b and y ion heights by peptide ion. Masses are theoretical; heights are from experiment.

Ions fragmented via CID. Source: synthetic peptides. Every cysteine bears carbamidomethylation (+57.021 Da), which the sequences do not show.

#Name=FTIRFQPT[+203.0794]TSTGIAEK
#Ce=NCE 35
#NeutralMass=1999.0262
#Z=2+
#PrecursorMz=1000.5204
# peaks
  347.19 (10%) y3+
  460.28 (2%) y4+
  517.30 (6%) y5+
  518.31 (6%) b4+
  618.35 (8%) y6+
  665.38 (6%) b5+
  705.38 (9%) y7+
  770.89 (2%) b12++
  793.44 (46%) b6+
  806.43 (5%) y8+
  819.92 (1%) y13++
  862.95 (2%) b14++
  876.46 (14%) y14++
  890.49 (100%) b7+
  926.99 (1%) y15++
  1110.55 (1%) y9+
  1207.61 (17%) y10+
  1382.70 (4%) b10+
  1482.73 (3%) y12+
  1483.74 (4%) b11+
  1540.76 (2%) b12+
  1653.85 (14%) b13+
  1724.89 (10%) b14+
  1853.93 (6%) b15+

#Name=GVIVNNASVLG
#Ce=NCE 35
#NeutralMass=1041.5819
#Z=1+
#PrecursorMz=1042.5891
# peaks
  560.30 (2%) y6+
  597.34 (2%) b6+
  668.37 (8%) b7+
  674.35 (3%) y7+
  755.40 (13%) b8+
  773.42 (6%) y8+
  854.47 (67%) b9+
  886.50 (2%) y9+
  967.56 (100%) b10+

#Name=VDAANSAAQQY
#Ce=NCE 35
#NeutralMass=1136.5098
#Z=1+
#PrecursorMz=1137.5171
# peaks
  357.18 (1%) b4+
  438.20 (4%) y3+
  471.22 (3%) b5+
  509.24 (4%) y4+
  558.25 (3%) b6+
  580.27 (8%) y5+
  629.29 (14%) b7+
  667.30 (9%) y6+
  700.33 (21%) b8+
  781.35 (13%) y7+
  828.38 (40%) b9+
  852.38 (9%) y8+
  923.42 (10%) y9+
  956.44 (100%) b10+

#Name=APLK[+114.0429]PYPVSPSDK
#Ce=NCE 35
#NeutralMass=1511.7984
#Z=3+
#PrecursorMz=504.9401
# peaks
  169.10 (4%) b2+
  175.09 (1%) y3++
  223.62 (2%) y4++
  262.14 (3%) y2+
  267.13 (10%) y5++
  282.18 (3%) b3+
  311.19 (3%) b5++
  349.17 (3%) y3+
  365.19 (100%) y7++
  392.72 (62%) b6++
  441.25 (42%) b7++
  446.22 (28%) y4+
  490.78 (70%) b8++
  495.25 (18%) y9++
  524.32 (15%) b4+
  533.26 (100%) y5+
  534.30 (56%) b9++
  582.82 (1%) b10++
  616.32 (7%) y10++
  621.37 (3%) b5+
  632.33 (32%) y6+
  672.86 (13%) y11++
  683.85 (2%) b12++
  721.39 (3%) y12++
  729.38 (52%) y7+
  784.44 (46%) b6+
  980.56 (3%) b8+

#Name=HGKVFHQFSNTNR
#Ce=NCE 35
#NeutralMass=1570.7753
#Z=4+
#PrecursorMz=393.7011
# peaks
  175.12 (7%) y1+
  195.09 (7%) b2+
  278.82 (7%) b7+++
  289.16 (26%) y2+
  327.84 (44%) b8+++
  353.69 (37%) b6++
  356.85 (100%) b9+++
  369.68 (4%) y6++
  417.21 (7%) y10+++
  417.72 (33%) b7++
  428.55 (19%) b11+++
  491.26 (22%) b8++
  504.25 (30%) y4+
  534.77 (19%) b9++
  591.28 (26%) y5+